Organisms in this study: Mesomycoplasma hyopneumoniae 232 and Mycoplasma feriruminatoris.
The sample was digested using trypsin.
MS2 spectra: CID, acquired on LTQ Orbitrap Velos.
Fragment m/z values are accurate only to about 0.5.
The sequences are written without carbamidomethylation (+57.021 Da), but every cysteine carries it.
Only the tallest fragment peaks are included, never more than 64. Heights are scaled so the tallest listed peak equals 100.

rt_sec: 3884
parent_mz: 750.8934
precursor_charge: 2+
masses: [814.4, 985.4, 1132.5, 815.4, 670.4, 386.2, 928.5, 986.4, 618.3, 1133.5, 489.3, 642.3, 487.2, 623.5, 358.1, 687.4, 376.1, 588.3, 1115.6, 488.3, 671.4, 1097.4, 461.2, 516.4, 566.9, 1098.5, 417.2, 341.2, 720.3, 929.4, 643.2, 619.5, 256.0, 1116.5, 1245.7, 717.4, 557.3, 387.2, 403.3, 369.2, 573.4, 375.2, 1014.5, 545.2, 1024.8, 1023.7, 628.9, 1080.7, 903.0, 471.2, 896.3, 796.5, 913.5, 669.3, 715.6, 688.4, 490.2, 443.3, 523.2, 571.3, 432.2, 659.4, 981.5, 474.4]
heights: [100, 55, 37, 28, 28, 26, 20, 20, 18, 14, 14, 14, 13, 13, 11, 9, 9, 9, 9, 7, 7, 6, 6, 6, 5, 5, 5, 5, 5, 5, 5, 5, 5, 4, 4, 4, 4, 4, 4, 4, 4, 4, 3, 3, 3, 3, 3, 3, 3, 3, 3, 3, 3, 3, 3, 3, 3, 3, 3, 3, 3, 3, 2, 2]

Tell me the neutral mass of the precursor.
1499.772 Da. Working: subtract the proton mass 1.00728 from the m/z, then multiply by 2.

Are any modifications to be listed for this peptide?
No, there is none to report.

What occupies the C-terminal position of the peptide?
Arginine (R)

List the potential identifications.
VGVIFGNPETTPGGR
Conf.: confident, 99%

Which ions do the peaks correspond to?
y8 at 814.4 | y10 at 985.4 | y11 at 1132.5 | y8 13C at 815.4 | b7-NH3 at 670.4 | y4 at 386.2 | y9 at 928.5 | y10 13C at 986.4 | y11 13C at 1133.5 | y5 at 487.2 | y12²⁺ at 623.5 | b7 at 687.4 | y6 at 588.3 | b11 at 1115.6 | b7-NH3 13C at 671.4 | b5 at 516.4 | y11²⁺ at 566.9 | a4 at 341.2 | y9 13C at 929.4 | b3 at 256.0 | b11 13C at 1116.5 | y12 at 1245.7 | y7 at 717.4 | y4 13C at 387.2 | b6 at 573.4 | b10 at 1014.5 | b9 at 913.5 | b7-H2O at 669.3 | b7 13C at 688.4 | y6-NH3 at 571.3

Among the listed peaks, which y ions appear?
y4, y5, y6, y7, y8, y9, y10, y11 and y12.